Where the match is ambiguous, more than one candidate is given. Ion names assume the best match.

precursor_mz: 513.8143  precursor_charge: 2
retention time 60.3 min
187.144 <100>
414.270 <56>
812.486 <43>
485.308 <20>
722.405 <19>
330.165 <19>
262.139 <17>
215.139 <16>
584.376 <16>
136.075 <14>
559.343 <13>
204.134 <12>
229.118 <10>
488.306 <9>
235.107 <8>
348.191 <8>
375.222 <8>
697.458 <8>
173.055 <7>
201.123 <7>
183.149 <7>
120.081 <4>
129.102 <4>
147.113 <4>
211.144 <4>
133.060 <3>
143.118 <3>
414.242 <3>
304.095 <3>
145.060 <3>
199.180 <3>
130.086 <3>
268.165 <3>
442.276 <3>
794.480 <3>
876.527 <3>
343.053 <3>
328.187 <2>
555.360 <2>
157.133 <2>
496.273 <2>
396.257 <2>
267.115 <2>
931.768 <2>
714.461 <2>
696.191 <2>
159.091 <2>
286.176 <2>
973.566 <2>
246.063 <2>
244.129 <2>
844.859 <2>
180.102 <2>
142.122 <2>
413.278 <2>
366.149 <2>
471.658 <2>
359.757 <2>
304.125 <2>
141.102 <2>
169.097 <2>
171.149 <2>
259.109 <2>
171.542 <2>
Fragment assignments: 187.144 is a2 | 414.270 is y4 | 812.486 is y8 | 485.308 is y5 | 330.165 is b3 | 215.139 is b2 | 584.376 is y6 | 204.134 is y2 | 229.118 is int ID | 697.458 is y7 | 201.123 is int ID-CO | 183.149 is int PI-CO | 129.102 is y1-H2O | 147.113 is y1 | 211.144 is int PI | 130.086 is y1-NH3 | 268.165 is int VAP | 794.480 is y8-H2O | 328.187 is int DLV | 396.257 is y4-H2O | 141.102 is int AP-CO | 169.097 is int AP
Possible identities:
#1 TIDLVAPIGK (secure, 99%)
Modifications: none
Molecular formula: C47H83N11O14
Calculated mass: 1025.6121 Da
Error: +1.9 ppm
Source protein: Transcription termination factor Rho (rho, A0A2K8U8D0)
Position in protein: 161-170

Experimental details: The sample derives from Candidatus Thiodictyon syntrophicum str. Cad16. Recorded for this sample: strain: Cad16T; genome: GCA_002813775.1; material: cells from in situ dialysis bag culture; medium: autotrophic Pfennig's medium II; setting: Lake Cadagno chemocline, in situ. The peptides result from digestion with trypsin. The fragmentation method was HCD, and the measurements were made on Q Exactive.